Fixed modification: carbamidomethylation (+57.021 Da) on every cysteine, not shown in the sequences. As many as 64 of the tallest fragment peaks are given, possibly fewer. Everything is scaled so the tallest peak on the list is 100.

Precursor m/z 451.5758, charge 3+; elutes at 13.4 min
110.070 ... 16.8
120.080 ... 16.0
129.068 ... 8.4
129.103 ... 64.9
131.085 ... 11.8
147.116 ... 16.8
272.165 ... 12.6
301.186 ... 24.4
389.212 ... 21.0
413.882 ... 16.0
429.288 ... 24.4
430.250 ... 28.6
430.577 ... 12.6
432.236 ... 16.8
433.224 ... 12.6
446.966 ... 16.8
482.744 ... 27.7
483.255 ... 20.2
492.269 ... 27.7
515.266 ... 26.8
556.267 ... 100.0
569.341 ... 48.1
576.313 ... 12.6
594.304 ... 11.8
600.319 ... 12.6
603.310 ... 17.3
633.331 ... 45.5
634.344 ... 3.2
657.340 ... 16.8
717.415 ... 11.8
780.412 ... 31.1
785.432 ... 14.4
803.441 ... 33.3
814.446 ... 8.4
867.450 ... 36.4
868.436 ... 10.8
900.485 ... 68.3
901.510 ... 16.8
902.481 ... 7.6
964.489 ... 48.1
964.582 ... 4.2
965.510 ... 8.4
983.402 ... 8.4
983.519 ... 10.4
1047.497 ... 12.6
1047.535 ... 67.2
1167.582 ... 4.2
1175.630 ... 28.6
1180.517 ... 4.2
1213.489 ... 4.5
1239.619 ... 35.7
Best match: IKM[Oxidation]PSFGM[Oxidation]KGPK (0.50) or LKM[Oxidation]PSFGM[Oxidation]KGPK (0.50)
Precursor neutral mass: 1351.706 Da
Marked peaks for the first candidate:
| m/z | ion |
|---|---|
| 556.267 | y10^2+ |
| 900.485 | y9-CH4SO |
| 129.103 | y1-H2O |
| 569.341 | y6-CH4SO |
| 964.489 | y9 |
| 633.331 | y6 |
| 867.450 | y8 |
| 1239.619 | y11 |
| 803.441 | y8-CH4SO |
| 780.412 | y7 |
| 482.744 | y9^2+ |
| 301.186 | y3 |
| 429.288 | y4 |
| 147.116 | y1 |
| 120.080 | F immonium |
| 576.313 | y5 |

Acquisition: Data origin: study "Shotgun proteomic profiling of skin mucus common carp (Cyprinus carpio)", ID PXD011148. In terms of species, the sample is from Cyprinus carpio. Proteins were proteolysed with trypsin. Acquired on TripleTOF 5600.